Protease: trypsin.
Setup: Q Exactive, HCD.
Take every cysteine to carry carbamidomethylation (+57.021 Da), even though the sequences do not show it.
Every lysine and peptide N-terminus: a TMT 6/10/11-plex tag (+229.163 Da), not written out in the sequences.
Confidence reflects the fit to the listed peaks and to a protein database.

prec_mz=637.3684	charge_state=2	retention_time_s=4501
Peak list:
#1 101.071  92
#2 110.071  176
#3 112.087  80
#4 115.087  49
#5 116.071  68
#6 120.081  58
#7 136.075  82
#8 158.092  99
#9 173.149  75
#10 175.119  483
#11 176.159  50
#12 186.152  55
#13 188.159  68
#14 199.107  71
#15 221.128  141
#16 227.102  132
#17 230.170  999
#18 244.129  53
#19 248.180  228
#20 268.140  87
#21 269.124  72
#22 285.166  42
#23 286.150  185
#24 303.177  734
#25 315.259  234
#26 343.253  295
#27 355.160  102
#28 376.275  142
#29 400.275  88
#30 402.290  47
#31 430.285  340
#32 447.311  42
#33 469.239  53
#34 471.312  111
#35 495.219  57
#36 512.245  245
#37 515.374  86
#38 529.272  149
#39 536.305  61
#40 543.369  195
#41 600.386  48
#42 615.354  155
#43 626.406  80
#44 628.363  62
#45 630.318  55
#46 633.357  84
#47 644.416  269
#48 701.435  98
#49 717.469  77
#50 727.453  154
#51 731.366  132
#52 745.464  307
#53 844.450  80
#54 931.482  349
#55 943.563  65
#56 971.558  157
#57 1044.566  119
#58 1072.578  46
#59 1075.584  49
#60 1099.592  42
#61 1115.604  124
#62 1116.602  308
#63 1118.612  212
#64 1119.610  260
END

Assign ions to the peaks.
175.119: y1 +R
303.177: y2 +Q
529.272: y4 +PE
630.318: y5 +T
731.366: y6 +T
844.450: y7 +I
931.482: y8 +S
343.253: b1 +L
430.285: b2 +S
543.369: b3 +I
644.416: b4 +T
745.464: b5 +T
971.558: b7 +PE
158.092: y1-NH3
285.166: y2-H2O
286.150: y2-NH3
512.245: y4-NH3
626.406: b4-H2O
727.453: b5-H2O
315.259: a1
402.290: a2
515.374: a3
717.469: a5
943.563: a7
628.363: precursor-H2O^2
199.107: internal TP
227.102: internal PE
355.160: internal PEQ
101.071: immonium Q
112.087: immonium R-NH3
230.170: whole tag

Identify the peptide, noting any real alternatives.
LSITTPEQR, very high

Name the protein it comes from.
Coxsackievirus and adenovirus receptor homolog (Cxadr, P97792), residues 20 to 28.

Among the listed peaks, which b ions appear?
b1, b2, b3, b4, b5 and b7.

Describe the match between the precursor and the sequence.
Taking 637.3693 as the calculated m/z, the error equals -1.4 ppm.

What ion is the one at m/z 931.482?
mz=931.482; ion=y8; description=the last 8 residues (SITTPEQR), charge 1+